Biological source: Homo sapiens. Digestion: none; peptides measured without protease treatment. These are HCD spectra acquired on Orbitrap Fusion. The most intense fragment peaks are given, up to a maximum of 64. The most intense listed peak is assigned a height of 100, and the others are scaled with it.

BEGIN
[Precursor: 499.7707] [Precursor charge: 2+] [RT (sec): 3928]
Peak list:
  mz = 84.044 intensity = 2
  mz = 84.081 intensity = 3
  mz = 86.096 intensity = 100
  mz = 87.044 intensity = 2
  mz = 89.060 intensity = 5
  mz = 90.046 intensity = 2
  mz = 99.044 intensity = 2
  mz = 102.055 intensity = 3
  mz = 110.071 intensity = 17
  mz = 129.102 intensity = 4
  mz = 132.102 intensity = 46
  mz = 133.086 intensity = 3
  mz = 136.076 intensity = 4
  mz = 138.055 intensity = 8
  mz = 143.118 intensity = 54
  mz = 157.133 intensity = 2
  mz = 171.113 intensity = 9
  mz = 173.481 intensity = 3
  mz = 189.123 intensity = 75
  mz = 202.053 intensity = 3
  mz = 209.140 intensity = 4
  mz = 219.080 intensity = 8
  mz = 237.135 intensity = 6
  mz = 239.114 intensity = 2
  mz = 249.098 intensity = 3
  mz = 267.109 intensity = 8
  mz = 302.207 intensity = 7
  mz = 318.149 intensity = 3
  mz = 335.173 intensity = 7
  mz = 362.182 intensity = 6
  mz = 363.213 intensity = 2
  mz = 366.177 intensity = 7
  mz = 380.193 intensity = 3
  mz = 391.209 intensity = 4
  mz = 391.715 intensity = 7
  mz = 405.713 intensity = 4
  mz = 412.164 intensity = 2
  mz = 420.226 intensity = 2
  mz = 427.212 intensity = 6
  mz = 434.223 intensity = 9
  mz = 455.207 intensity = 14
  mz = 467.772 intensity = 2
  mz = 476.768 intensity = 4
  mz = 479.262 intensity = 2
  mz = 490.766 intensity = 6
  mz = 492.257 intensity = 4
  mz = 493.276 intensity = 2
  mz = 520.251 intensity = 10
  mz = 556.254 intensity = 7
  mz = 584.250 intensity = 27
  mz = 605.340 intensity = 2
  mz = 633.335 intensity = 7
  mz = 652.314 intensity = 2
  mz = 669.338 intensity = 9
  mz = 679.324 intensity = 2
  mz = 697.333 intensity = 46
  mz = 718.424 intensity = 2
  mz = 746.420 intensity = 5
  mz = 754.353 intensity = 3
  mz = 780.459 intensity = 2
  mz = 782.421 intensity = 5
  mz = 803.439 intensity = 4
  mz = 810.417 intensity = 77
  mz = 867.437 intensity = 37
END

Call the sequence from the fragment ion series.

The precursor is at m/z 499.7707, its charge is 2+, and its neutral mass is 997.527 Da.

y ions, from the C-terminus, starting at water plus a proton (19.018):
y1 132.102: +113.084 = L/I
y2 189.123: +57.021 = G
y3 302.207: +113.084 = L/I
y? 780.459: +478.252 = a stretch that the mass alone does not identify
What remains between the final y ion and the whole peptide (MH+)? 218.08 = maybe A + M(+15.99), or M + S; order not shown

We read the b series from the N-terminus, starting from a proton (1.007):
b2 219.080: +218.073 = maybe A + M(+15.99), or M + S; order not shown
b3 318.149: +99.069 = V
b4 455.207: +137.058 = H
b5 584.250: +129.043 = E
b6 697.333: +113.083 = L/I
b7 810.417: +113.084 = L/I
b8 867.437: +57.020 = G
Gap from the last b ion to MH+ - H2O: 113.09 = L/I

These steps get as far as (218.073 Da)VHELLGL, leaving the gaps open. L = Leu or Ile.

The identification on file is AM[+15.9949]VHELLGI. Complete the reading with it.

AM[+15.9949] accounts for the 218.073 gap (calc. 218.073).
Calculated mass 997.527 Da; observed 997.527 Da.

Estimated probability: 0.99
Peak identities: [(132.102, "y1"), (189.123, "y2"), (302.207, "y3"), (780.459, "y7"), (219.080, "b2"), (318.149, "b3"), (455.207, "b4"), (584.250, "b5"), (697.333, "b6"), (810.417, "b7"), (405.713, "b7(2+)"), (867.437, "b8"), (434.223, "b8(2+)"), (171.113, "y2-18"), (391.209, "b4-64"), (520.251, "b5-64"), (633.335, "b6-64"), (679.324, "b6-18"), (746.420, "b7-64"), (803.439, "b8-64"), (427.212, "a4"), (556.254, "a5"), (669.338, "a6"), (782.421, "a7"), (467.772, "precursor-64(2+)"), (490.766, "precursor-18(2+)"), (209.140, "internal-VH-28"), (237.135, "internal-VH"), (239.114, "internal-HE-28"), (249.098, "internal-HE-18"), (267.109, "internal-HE"), (362.182, "internal-HEL-18"), (366.177, "internal-VHE"), (380.193, "internal-HEL"), (479.262, "internal-VHEL"), (493.276, "internal-HELL"), (84.044, "Imm-E-18"), (86.096, "Imm-L/I"), (102.055, "Imm-E"), (110.071, "Imm-H")]